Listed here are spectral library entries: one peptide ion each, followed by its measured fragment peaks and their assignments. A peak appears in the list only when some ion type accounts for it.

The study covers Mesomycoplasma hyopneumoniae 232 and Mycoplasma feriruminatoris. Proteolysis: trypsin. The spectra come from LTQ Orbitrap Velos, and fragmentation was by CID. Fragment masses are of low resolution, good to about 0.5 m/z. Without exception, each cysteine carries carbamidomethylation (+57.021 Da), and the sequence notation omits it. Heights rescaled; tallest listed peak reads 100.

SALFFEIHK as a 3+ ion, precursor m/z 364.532
467.45 : 100 (y7^2)
410.86 : 16 (y6^2)
502.96 : 12 (y8^2)
159.04 : 6 (b2)
673.40 : 6 (y5)
131.08 : 6 (a2)
337.21 : 2 (y5^2)
674.41 : 2 (y5+i)
526.35 : 2 (y4)
120.09 : 1 (immonium F)
Conf.: 90%

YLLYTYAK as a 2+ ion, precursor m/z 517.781
758.43 : 100 (y6)
249.12 : 37 (a2)
645.33 : 35 (y5)
277.10 : 31 (b2)
759.42 : 21 (y6+i)
482.28 : 7 (y4)
646.38 : 6 (y5+i)
871.51 : 5 (y7)
390.25 : 4 (b3)
740.41 : 2 (y6-18)
872.49 : 2 (y7+i)
381.24 : 2 (y3)
483.28 : 2 (y4+i)
Conf.: 99%

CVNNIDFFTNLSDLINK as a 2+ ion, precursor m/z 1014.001
1426.81 : 100 (y12)
1427.84 : 72 (y12+i)
1164.75 : 71 (y10)
1311.70 : 51 (y11)
689.40 : 49 (y6)
1165.71 : 49 (y10+i)
584.24 : 34 (b5-17)
601.34 : 33 (b5)
916.56 : 31 (y8)
802.56 : 28 (y7)
1769.04 : 28 (y15+i)
1767.95 : 26 (y15)
1312.77 : 22 (y11+i)
917.56 : 20 (y8+i)
602.35 : 20 (y5)
846.42 : 20 (b7-17)
1653.88 : 18 (y14)
1539.81 : 18 (y13)
1540.90 : 17 (y13+i)
1409.75 : 16 (y12-17)
699.32 : 14 (b6-17)
716.33 : 14 (b6)
803.53 : 14 (y7+i)
374.24 : 13 (b3 or y3)
863.36 : 12 (b7)
488.38 : 12 (b4)
1111.58 : 12 (b9)
573.27 : 12 (a5)
1339.73 : 11 (b11+i)
471.19 : 11 (b4-17)
1338.67 : 11 (b11)
671.48 : 10 (y6-18)
1767.01 : 10 (b15)
690.41 : 10 (y6+i)
1320.75 : 9 (b11-18)
1408.71 : 9 (b12-17)
585.29 : 9 (b5-17+i)
487.30 : 9 (y4)
Conf.: 99%

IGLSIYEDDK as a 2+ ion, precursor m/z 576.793
669.26 : 100 (y5)
869.35 : 75 (y7)
782.38 : 43 (y6)
1039.47 : 33 (y9)
353.17 : 29 (b4-18)
491.70 : 29 (y8^2)
670.26 : 26 (y5+i)
870.33 : 25 (y7+i)
982.42 : 22 (y8)
506.12 : 17 (y4)
1040.47 : 16 (y9+i)
783.33 : 13 (y6+i)
891.40 : 12 (b8)
262.15 : 11 (y2)
466.30 : 10 (b5-18)
371.18 : 9 (b4)
983.47 : 9 (y8+i)
484.30 : 8 (b5)
284.19 : 7 (b3)
377.13 : 7 (y3)
873.50 : 5 (b8-18)
851.36 : 4 (y7-18)
1021.54 : 4 (y9-18)
507.24 : 4 (y4+i)
892.36 : 4 (b8+i)
629.42 : 3 (b6-18)
Conf.: 99%